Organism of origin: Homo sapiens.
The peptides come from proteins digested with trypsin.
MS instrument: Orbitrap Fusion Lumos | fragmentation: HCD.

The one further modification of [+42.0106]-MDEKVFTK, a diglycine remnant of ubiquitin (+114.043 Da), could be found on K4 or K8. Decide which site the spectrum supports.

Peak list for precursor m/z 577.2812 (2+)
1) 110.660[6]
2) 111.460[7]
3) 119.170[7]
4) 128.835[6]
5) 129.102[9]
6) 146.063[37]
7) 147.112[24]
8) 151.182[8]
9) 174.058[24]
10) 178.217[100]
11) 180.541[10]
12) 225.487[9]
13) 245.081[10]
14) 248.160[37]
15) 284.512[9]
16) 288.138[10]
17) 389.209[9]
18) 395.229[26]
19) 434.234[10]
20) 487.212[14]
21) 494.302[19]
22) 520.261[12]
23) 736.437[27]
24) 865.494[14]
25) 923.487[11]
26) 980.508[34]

K4 fits y1 at 147.112, y2 at 248.160 and y3 at 395.229; the alternative, K8, fails to. The modified site is K4, giving [+42.0106]-MDEK[+114.0429]VFTK.

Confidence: 99%
Assigned peaks: y1 at 147.112, y2 at 248.160, y3 at 395.229, y4 at 494.302, y5 at 736.437, y6 at 865.494, y7 at 980.508, b1 at 174.058, y1-H2O at 129.102, a1 at 146.063, DEK[+114.0429] internal at 487.212